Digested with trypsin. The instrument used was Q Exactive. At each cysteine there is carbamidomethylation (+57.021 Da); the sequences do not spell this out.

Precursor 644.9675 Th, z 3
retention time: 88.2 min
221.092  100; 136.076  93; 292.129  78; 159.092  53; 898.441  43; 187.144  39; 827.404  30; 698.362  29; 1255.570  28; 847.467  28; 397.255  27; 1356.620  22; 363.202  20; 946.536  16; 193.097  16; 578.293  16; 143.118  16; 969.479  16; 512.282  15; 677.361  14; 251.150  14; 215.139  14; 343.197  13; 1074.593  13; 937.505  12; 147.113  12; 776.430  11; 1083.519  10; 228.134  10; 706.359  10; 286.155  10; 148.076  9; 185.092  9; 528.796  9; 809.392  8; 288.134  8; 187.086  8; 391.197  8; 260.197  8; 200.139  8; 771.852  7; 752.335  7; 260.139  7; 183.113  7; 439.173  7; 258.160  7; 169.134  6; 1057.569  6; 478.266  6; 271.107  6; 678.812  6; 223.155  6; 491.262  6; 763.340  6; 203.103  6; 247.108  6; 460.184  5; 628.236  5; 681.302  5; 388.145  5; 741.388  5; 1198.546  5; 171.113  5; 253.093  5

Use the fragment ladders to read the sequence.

The precursor has m/z 644.9675 and charge 3+, which gives a neutral mass of 1931.881 Da.

y ladder from the C-terminus, baseline water + proton = 19.018:
y1 147.113: +128.095 = K
y2 260.197: +113.084 = L/I
y3 397.255: +137.058 = H
y4 512.282: +115.027 = D
y5 698.362: +186.080 = W
y6 827.404: +129.042 = E
y7 898.441: +71.037 = A
y8 969.479: +71.038 = A
y9 1083.519: +114.040 = N
y10 1198.546: +115.027 = D
y11 1255.570: +57.024 = G
y12 1356.620: +101.050 = T
Last y -> MH+ (whole peptide): 576.27 = an unassigned stretch

b ions, from the N-terminus, starting at a proton (1.007):
b2 221.092: +220.085 = tentatively G + Y, order unknown
b3 292.129: +71.037 = A
b4 391.197: +99.068 = V

From b 391.197, y 1356.620 and the neutral mass: 186.08 = W

These singly charged ions give only part of the sequence: <220.085>AVWTGDNAAEWDHLK. I and L are not distinguished.

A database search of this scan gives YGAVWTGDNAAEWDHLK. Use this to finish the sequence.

220.085: YG, 220.085 by calculation
The whole peptide comes to 1931.880 Da, against 1931.881 measured.

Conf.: 0.99
Explained peaks: 221.092 b2 | 136.076 immonium Y | 292.129 b3 | 159.092 immonium W | 898.441 y7 | 827.404 y6 | 698.362 y5 | 1255.570 y11 | 397.255 y3 | 1356.620 y12 | 363.202 a4 | 193.097 a2 | 143.118 internal-AV-CO | 969.479 y8 | 512.282 y4 | 251.150 internal-HL | 147.113 y1 | 1083.519 y9 | 228.134 internal-GAV | 286.155 internal-VW | 809.392 y6-H2O | 288.134 internal-WT | 391.197 b4 | 260.197 y2 | 771.852 y13^2 | 260.139 internal-WT-CO | 439.173 internal-WDH | 258.160 internal-VW-CO | 678.812 y12^2 | 223.155 internal-HL-CO | 763.340 y13-NH3^2 | 460.184 internal-WTGD | 388.145 internal-TGDN | 1198.546 y10 | 171.113 internal-AV | 253.093 internal-DH